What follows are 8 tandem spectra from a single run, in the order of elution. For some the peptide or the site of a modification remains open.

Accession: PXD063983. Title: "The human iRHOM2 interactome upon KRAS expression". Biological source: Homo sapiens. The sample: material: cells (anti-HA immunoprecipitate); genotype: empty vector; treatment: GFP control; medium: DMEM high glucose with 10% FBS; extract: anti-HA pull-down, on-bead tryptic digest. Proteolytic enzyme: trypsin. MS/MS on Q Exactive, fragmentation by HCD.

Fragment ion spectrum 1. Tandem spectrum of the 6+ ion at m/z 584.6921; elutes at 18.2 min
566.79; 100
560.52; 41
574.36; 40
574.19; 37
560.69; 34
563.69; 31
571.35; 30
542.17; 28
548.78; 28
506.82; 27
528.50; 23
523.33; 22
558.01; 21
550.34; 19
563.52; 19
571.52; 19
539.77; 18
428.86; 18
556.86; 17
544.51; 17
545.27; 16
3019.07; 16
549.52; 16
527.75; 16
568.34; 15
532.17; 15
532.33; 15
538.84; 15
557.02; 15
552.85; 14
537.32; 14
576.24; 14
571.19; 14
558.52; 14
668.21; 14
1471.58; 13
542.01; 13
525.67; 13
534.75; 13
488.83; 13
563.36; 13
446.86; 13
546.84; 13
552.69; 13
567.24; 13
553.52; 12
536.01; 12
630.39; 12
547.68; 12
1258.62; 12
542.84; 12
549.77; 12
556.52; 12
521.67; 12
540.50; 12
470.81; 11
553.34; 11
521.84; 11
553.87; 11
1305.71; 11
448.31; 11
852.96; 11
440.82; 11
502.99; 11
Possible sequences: unidentified
Measured neutral mass: 3502.109 Da

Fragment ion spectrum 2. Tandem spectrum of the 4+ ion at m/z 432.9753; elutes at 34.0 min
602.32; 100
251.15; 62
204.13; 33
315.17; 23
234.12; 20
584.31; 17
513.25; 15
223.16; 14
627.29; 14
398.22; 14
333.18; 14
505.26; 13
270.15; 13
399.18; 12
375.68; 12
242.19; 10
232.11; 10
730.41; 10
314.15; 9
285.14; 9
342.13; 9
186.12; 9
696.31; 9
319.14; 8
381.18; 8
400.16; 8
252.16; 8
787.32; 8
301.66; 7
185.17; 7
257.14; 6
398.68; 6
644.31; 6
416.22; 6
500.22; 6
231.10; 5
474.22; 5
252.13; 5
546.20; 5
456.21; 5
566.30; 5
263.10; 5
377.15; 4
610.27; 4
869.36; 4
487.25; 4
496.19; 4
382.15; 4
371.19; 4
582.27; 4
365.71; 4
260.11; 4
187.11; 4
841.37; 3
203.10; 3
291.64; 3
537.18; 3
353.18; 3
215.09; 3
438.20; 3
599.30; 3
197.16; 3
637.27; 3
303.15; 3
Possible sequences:
  LHFDNC[Carbamidomethyl]VLKPATEGK | 99%
Theoretical neutral mass: 1727.8665 Da
Matched intensity: 73%
From protein: ATPase family AAA domain-containing protein 3B (ATAD3B, Q5T9A4)
Measured neutral mass: 1727.872 Da
Annotation:
602.32; 100 <y6>
251.15; 62 <b2>
204.13; 33 <y2>
315.17; 23 <y3-H2O>
234.12; 20 <?>
584.31; 17 <y6-H2O>
513.25; 15 <b4>
223.16; 14 <a2>
627.29; 14 <b5>
398.22; 14 <b3>
333.18; 14 <y3>
505.26; 13 <y5>
270.15; 13 <internal PAT>
399.18; 12 <?>
375.68; 12 <?>
242.19; 10 <internal LK>
232.11; 10 <internal C[Carbamidomethyl]V-CO>
730.41; 10 <y7>
314.15; 9 <b5++>
285.14; 9 <internal HF>
342.13; 9 <?>
186.12; 9 <y2-H2O>
696.31; 9 <?>
319.14; 8 <?>
381.18; 8 <?>
400.16; 8 <?>
252.16; 8 <?>
787.32; 8 <b6>
301.66; 7 <y6++>
185.17; 7 <?>
257.14; 6 <internal HF-CO>
398.68; 6 <?>
644.31; 6 <?>
416.22; 6 <y4-H2O>
500.22; 6 <?>
231.10; 5 <internal TE>
474.22; 5 <?>
252.13; 5 <internal PAT-H2O>
546.20; 5 <?>
456.21; 5 <internal PATEG>
566.30; 5 <?>
263.10; 5 <internal FD>
377.15; 4 <internal FDN>
610.27; 4 <b5-NH3>
869.36; 4 <b7-NH3>
487.25; 4 <y5-H2O>
496.19; 4 <?>
382.15; 4 <?>
371.19; 4 <?>
582.27; 4 <?>
365.71; 4 <y7++>
260.11; 4 <internal C[Carbamidomethyl]V>
187.11; 4 <y2-NH3>
841.37; 3 <?>
203.10; 3 <internal TE-CO>
291.64; 3 <?>
537.18; 3 <?>
353.18; 3 <?>
215.09; 3 <?>
438.20; 3 <?>
599.30; 3 <a5>
197.16; 3 <?>
637.27; 3 <?>
303.15; 3 <?>

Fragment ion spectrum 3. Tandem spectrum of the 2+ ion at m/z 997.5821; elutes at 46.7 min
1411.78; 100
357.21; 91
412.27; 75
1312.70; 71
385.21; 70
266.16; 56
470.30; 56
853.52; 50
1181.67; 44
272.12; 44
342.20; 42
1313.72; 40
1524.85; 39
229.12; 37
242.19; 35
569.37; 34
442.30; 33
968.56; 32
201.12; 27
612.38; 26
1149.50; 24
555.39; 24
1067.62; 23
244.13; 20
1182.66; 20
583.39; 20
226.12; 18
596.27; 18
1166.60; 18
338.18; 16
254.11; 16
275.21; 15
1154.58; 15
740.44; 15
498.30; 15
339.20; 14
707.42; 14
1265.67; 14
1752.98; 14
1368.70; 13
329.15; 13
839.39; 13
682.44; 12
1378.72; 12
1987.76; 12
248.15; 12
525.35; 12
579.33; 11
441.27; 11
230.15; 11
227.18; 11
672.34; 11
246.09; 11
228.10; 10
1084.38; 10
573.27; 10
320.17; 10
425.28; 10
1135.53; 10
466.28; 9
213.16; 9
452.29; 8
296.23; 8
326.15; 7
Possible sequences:
  LKDIIVMNVDLQSIHKK | 99%
Theoretical neutral mass: 1993.1394 Da
Matched intensity: 67%
From protein: Intermembrane lipid transfer protein VPS13C (VPS13C, Q709C8)
Measured neutral mass: 1993.150 Da
Annotation:
1411.78; 100 <y12>
357.21; 91 <b3>
412.27; 75 <y3>
1312.70; 71 <y11>
385.21; 70 <?>
266.16; 56 <internal HK>
470.30; 56 <b4>
853.52; 50 <y7>
1181.67; 44 <y10>
272.12; 44 <?>
342.20; 42 <internal DII>
1313.72; 40 <?>
1524.85; 39 <y13>
229.12; 37 <internal DI>
242.19; 35 <b2>
569.37; 34 <?>
442.30; 33 <a4>
968.56; 32 <y8>
201.12; 27 <internal SI>
612.38; 26 <y5>
1149.50; 24 <?>
555.39; 24 <a5>
1067.62; 23 <y9>
244.13; 20 <internal KD>
1182.66; 20 <?>
583.39; 20 <b5>
226.12; 18 <?>
596.27; 18 <?>
1166.60; 18 <?>
338.18; 16 <internal SIH>
254.11; 16 <?>
275.21; 15 <y2>
1154.58; 15 <?>
740.44; 15 <y6>
498.30; 15 <?>
339.20; 14 <b3-H2O>
707.42; 14 <?>
1265.67; 14 <?>
1752.98; 14 <y15>
1368.70; 13 <?>
329.15; 13 <internal NVD>
839.39; 13 <?>
682.44; 12 <b6>
1378.72; 12 <?>
1987.76; 12 <?>
248.15; 12 <?>
525.35; 12 <y4>
579.33; 11 <?>
441.27; 11 <internal DIIV>
230.15; 11 <?>
227.18; 11 <internal II>
672.34; 11 <?>
246.09; 11 <internal MN>
228.10; 10 <?>
1084.38; 10 <?>
573.27; 10 <?>
320.17; 10 <internal SIH-H2O>
425.28; 10 <?>
1135.53; 10 <?>
466.28; 9 <?>
213.16; 9 <internal IV>
452.29; 8 <b4-H2O>
296.23; 8 <?>
326.15; 7 <?>

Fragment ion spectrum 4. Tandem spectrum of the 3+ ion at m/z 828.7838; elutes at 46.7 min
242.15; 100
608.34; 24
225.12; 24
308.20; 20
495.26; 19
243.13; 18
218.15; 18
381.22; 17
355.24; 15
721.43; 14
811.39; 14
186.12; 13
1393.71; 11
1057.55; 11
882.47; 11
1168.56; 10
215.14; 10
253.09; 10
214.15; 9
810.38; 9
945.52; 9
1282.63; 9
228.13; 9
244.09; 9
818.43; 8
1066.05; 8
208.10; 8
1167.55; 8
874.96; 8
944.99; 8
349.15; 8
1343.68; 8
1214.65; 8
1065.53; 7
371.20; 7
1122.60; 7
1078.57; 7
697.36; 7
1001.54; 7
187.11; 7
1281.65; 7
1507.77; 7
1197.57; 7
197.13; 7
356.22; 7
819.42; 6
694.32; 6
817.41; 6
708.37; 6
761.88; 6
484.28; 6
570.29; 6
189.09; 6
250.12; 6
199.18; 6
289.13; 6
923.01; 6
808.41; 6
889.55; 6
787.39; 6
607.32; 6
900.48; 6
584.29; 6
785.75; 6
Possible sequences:
  LQIELGKC[Carbamidomethyl]KAEHDQLLLNYAK | 99%
Theoretical neutral mass: 2483.3206 Da
Matched intensity: 56%
From protein: Lamin-B1 (LMNB1, P20700)
Measured neutral mass: 2483.330 Da
Annotation:
242.15; 100 <b2>
608.34; 24 <y5>
225.12; 24 <b2-NH3>
308.20; 20 <?>
495.26; 19 <y4>
243.13; 18 <internal IE>
218.15; 18 <y2>
381.22; 17 <y3>
355.24; 15 <b3>
721.43; 14 <y6>
811.39; 14 <?>
186.12; 13 <internal GK>
1393.71; 11 <?>
1057.55; 11 <?>
882.47; 11 <b15++>
1168.56; 10 <?>
215.14; 10 <internal IE-CO>
253.09; 10 <internal HD>
214.15; 9 <a2>
810.38; 9 <?>
945.52; 9 <?>
1282.63; 9 <?>
228.13; 9 <internal LN>
244.09; 9 <internal DQ>
818.43; 8 <?>
1066.05; 8 <?>
208.10; 8 <?>
1167.55; 8 <?>
874.96; 8 <?>
944.99; 8 <?>
349.15; 8 <internal NYA>
1343.68; 8 <y11>
1214.65; 8 <y10>
1065.53; 7 <?>
371.20; 7 <internal QIE>
1122.60; 7 <?>
1078.57; 7 <?>
697.36; 7 <?>
1001.54; 7 <?>
187.11; 7 <?>
1281.65; 7 <?>
1507.77; 7 <?>
1197.57; 7 <?>
197.13; 7 <?>
356.22; 7 <internal IEL>
819.42; 6 <?>
694.32; 6 <?>
817.41; 6 <b14-NH3++>
708.37; 6 <?>
761.88; 6 <b13++>
484.28; 6 <b4>
570.29; 6 <?>
189.09; 6 <?>
250.12; 6 <?>
199.18; 6 <?>
289.13; 6 <internal KC[Carbamidomethyl]>
923.01; 6 <?>
808.41; 6 <?>
889.55; 6 <?>
787.39; 6 <?>
607.32; 6 <?>
900.48; 6 <?>
584.29; 6 <?>
785.75; 6 <?>

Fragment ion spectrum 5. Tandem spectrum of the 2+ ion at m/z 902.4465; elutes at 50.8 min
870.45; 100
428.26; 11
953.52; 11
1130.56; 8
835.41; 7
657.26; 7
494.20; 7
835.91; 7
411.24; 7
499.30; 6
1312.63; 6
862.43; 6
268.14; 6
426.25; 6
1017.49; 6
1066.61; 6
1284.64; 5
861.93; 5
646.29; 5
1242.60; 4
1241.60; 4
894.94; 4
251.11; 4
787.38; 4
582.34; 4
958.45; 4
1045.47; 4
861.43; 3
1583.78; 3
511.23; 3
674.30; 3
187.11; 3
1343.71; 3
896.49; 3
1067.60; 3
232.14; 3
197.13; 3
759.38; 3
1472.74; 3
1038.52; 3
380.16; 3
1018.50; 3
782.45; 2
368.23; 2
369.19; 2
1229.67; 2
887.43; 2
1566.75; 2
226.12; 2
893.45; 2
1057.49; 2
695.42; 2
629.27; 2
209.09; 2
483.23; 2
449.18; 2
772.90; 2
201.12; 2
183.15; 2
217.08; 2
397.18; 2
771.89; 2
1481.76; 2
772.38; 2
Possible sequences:
  [Gln->pyro-Glu]-QRENYLGNSLM[Oxidation]APVGR | 99%
Theoretical neutral mass: 1802.8734 Da
Matched intensity: 68%
From protein: Multiple myeloma tumor-associated protein 2 (MMTAG2, Q9BU76)
Measured neutral mass: 1802.878 Da
Annotation:
870.45; 100 <precursor-CH4SO++>
428.26; 11 <y4>
953.52; 11 <y10-CH4SO>
1130.56; 8 <?>
835.41; 7 <?>
657.26; 7 <b5-NH3>
494.20; 7 <b4-NH3>
835.91; 7 <?>
411.24; 7 <y4-NH3>
499.30; 6 <y5>
1312.63; 6 <b12-CH4SO>
862.43; 6 <?>
268.14; 6 <b2>
426.25; 6 <?>
1017.49; 6 <?>
1066.61; 6 <y11-CH4SO>
1284.64; 5 <?>
861.93; 5 <?>
646.29; 5 <a5>
1242.60; 4 <b11-CH4SO isotope>
1241.60; 4 <b11-CH4SO>
894.94; 4 <?>
251.11; 4 <b2-NH3>
787.38; 4 <b6>
582.34; 4 <y6-CH4SO>
958.45; 4 <b8>
1045.47; 4 <b9>
861.43; 3 <?>
1583.78; 3 <?>
511.23; 3 <b4>
674.30; 3 <b5>
187.11; 3 <?>
1343.71; 3 <y13-CH4SO>
896.49; 3 <y9-CH4SO>
1067.60; 3 <?>
232.14; 3 <y2>
197.13; 3 <?>
759.38; 3 <a6>
1472.74; 3 <?>
1038.52; 3 <?>
380.16; 3 <b3-NH3>
1018.50; 3 <?>
782.45; 2 <y8-CH4SO>
368.23; 2 <?>
369.19; 2 <a3>
1229.67; 2 <y12-CH4SO>
887.43; 2 <?>
1566.75; 2 <?>
226.12; 2 <?>
893.45; 2 <precursor-H2O++>
1057.49; 2 <?>
695.42; 2 <y7-CH4SO>
629.27; 2 <?>
209.09; 2 <?>
483.23; 2 <a4>
449.18; 2 <?>
772.90; 2 <?>
201.12; 2 <?>
183.15; 2 <?>
217.08; 2 <?>
397.18; 2 <b3>
771.89; 2 <?>
1481.76; 2 <?>
772.38; 2 <?>

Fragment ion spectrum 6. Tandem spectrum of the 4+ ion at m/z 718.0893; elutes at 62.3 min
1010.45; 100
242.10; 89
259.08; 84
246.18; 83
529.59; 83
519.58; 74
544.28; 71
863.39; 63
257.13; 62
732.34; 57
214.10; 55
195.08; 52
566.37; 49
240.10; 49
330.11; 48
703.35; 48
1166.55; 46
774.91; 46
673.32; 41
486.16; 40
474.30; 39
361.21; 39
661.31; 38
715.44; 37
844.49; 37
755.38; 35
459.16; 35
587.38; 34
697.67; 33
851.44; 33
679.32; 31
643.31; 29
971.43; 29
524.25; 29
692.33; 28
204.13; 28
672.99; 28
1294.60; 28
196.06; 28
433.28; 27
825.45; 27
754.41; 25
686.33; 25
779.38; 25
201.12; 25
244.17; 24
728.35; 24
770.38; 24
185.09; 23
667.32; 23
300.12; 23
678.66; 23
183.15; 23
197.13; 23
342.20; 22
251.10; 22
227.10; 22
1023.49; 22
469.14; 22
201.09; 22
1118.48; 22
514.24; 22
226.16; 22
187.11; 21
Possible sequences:
  EM[Oxidation]AEIRDQM[Oxidation]QQQLNDYEQLLDVK | 90%
Theoretical neutral mass: 2868.3270 Da
Matched intensity: 22%
From protein: Lamin-B1 (LMNB1, P20700)
Measured neutral mass: 2868.328 Da
Annotation:
1010.45; 100 <?>
242.10; 89 <?>
259.08; 84 <b2-H2O>
246.18; 83 <y2>
529.59; 83 <?>
519.58; 74 <?>
544.28; 71 <?>
863.39; 63 <?>
257.13; 62 <?>
732.34; 57 <?>
214.10; 55 <?>
195.08; 52 <?>
566.37; 49 <?>
240.10; 49 <?>
330.11; 48 <b3-H2O>
703.35; 48 <?>
1166.55; 46 <?>
774.91; 46 <?>
673.32; 41 <?>
486.16; 40 <?>
474.30; 39 <y4>
361.21; 39 <y3>
661.31; 38 <?>
715.44; 37 <y6>
844.49; 37 <y7>
755.38; 35 <?>
459.16; 35 <b4-H2O>
587.38; 34 <y5>
697.67; 33 <?>
851.44; 33 <?>
679.32; 31 <?>
643.31; 29 <?>
971.43; 29 <b8-H2O>
524.25; 29 <?>
692.33; 28 <?>
204.13; 28 <?>
672.99; 28 <?>
1294.60; 28 <?>
196.06; 28 <?>
433.28; 27 <?>
825.45; 27 <?>
754.41; 25 <?>
686.33; 25 <?>
779.38; 25 <?>
201.12; 25 <?>
244.17; 24 <?>
728.35; 24 <b6-H2O>
770.38; 24 <?>
185.09; 23 <?>
667.32; 23 <?>
300.12; 23 <?>
678.66; 23 <?>
183.15; 23 <?>
197.13; 23 <?>
342.20; 22 <internal LLD>
251.10; 22 <?>
227.10; 22 <?>
1023.49; 22 <?>
469.14; 22 <?>
201.09; 22 <?>
1118.48; 22 <b9-H2O>
514.24; 22 <?>
226.16; 22 <?>
187.11; 21 <?>

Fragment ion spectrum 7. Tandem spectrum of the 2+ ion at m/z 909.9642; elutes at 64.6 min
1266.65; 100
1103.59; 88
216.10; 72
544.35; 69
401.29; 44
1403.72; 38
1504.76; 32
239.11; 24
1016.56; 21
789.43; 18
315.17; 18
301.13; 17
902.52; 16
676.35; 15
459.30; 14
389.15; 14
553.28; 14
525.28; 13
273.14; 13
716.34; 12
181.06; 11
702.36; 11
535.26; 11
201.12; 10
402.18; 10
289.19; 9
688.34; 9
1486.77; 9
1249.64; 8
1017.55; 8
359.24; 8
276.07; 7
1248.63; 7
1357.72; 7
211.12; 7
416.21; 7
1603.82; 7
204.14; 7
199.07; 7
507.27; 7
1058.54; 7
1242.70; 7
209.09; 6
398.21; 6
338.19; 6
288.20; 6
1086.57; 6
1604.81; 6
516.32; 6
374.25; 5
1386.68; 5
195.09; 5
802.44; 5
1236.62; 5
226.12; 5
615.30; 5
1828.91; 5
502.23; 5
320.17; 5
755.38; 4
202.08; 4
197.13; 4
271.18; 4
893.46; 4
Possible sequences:
  SQVTHYSNLLC[Carbamidomethyl]DLLR | 99%
Theoretical neutral mass: 1817.9094 Da
Matched intensity: 75%
From protein: Breast cancer anti-estrogen resistance protein 1 (BCAR1, P56945)
Measured neutral mass: 1817.914 Da
Annotation:
1266.65; 100 <y10>
1103.59; 88 <y9>
216.10; 72 <b2>
544.35; 69 <?>
401.29; 44 <y3>
1403.72; 38 <y11>
1504.76; 32 <y12>
239.11; 24 <internal TH>
1016.56; 21 <y8>
789.43; 18 <y6>
315.17; 18 <b3>
301.13; 17 <internal HY>
902.52; 16 <y7>
676.35; 15 <y5>
459.30; 14 <?>
389.15; 14 <internal LC[Carbamidomethyl]D>
553.28; 14 <b5>
525.28; 13 <a5>
273.14; 13 <internal HY-CO>
716.34; 12 <b6>
181.06; 11 <?>
702.36; 11 <y11++>
535.26; 11 <b5-H2O>
201.12; 10 <internal VT>
402.18; 10 <internal THY>
289.19; 9 <?>
688.34; 9 <a6>
1486.77; 9 <?>
1249.64; 8 <y10-H2O isotope>
1017.55; 8 <?>
359.24; 8 <?>
276.07; 7 <internal C[Carbamidomethyl]D>
1248.63; 7 <y10-H2O>
1357.72; 7 <?>
211.12; 7 <internal TH-CO>
416.21; 7 <b4>
1603.82; 7 <y13>
204.14; 7 <?>
199.07; 7 <b2-NH3>
507.27; 7 <?>
1058.54; 7 <?>
1242.70; 7 <?>
209.09; 6 <?>
398.21; 6 <b4-H2O>
338.19; 6 <?>
288.20; 6 <y2>
1086.57; 6 <y9-NH3>
1604.81; 6 <?>
516.32; 6 <y4>
374.25; 5 <?>
1386.68; 5 <y11-NH3>
195.09; 5 <?>
802.44; 5 <?>
1236.62; 5 <?>
226.12; 5 <?>
615.30; 5 <?>
1828.91; 5 <?>
502.23; 5 <?>
320.17; 5 <?>
755.38; 4 <?>
202.08; 4 <internal SN>
197.13; 4 <?>
271.18; 4 <y2-NH3>
893.46; 4 <?>

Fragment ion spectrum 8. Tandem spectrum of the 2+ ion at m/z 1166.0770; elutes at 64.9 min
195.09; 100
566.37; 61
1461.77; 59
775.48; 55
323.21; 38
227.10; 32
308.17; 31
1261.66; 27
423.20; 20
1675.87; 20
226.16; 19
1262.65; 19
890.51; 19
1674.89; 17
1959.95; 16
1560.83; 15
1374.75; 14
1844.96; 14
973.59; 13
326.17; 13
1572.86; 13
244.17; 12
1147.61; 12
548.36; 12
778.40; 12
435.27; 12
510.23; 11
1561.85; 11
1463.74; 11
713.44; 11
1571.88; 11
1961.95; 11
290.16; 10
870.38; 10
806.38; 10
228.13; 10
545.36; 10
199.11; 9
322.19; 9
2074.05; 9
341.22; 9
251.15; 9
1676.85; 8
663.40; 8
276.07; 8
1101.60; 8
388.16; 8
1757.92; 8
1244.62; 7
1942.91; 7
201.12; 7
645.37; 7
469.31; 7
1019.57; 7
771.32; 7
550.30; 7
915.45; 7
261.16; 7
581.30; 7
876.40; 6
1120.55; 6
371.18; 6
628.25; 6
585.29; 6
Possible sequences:
  GHLDSM[Oxidation]NVSLNQEDLNLLFR | 99%
Theoretical neutral mass: 2330.1325 Da
Matched intensity: 54%
From protein: Intermembrane lipid transfer protein VPS13C (VPS13C, Q709C8)
Measured neutral mass: 2330.139 Da
Annotation:
195.09; 100 <b2>
566.37; 61 <?>
1461.77; 59 <y12>
775.48; 55 <y6>
323.21; 38 <?>
227.10; 32 <?>
308.17; 31 <b3>
1261.66; 27 <y10>
423.20; 20 <b4>
1675.87; 20 <?>
226.16; 19 <?>
1262.65; 19 <?>
890.51; 19 <y7>
1674.89; 17 <y14>
1959.95; 16 <?>
1560.83; 15 <y13>
1374.75; 14 <y11>
1844.96; 14 <y16-CH4SO>
973.59; 13 <?>
326.17; 13 <?>
1572.86; 13 <?>
244.17; 12 <?>
1147.61; 12 <y9>
548.36; 12 <y4>
778.40; 12 <?>
435.27; 12 <y3>
510.23; 11 <b5>
1561.85; 11 <?>
1463.74; 11 <?>
713.44; 11 <?>
1571.88; 11 <?>
1961.95; 11 <?>
290.16; 10 <b3-H2O>
870.38; 10 <b8>
806.38; 10 <b8-CH4SO>
228.13; 10 <internal LN>
545.36; 10 <?>
199.11; 9 <?>
322.19; 9 <y2>
2074.05; 9 <?>
341.22; 9 <internal LNL>
251.15; 9 <internal HL>
1676.85; 8 <?>
663.40; 8 <?>
276.07; 8 <?>
1101.60; 8 <?>
388.16; 8 <?>
1757.92; 8 <y15-CH4SO>
1244.62; 7 <y10-NH3>
1942.91; 7 <?>
201.12; 7 <internal SL>
645.37; 7 <y5-NH3>
469.31; 7 <?>
1019.57; 7 <y8>
771.32; 7 <b7>
550.30; 7 <?>
915.45; 7 <?>
261.16; 7 <internal LF>
581.30; 7 <?>
876.40; 6 <?>
1120.55; 6 <?>
371.18; 6 <?>
628.25; 6 <?>
585.29; 6 <?>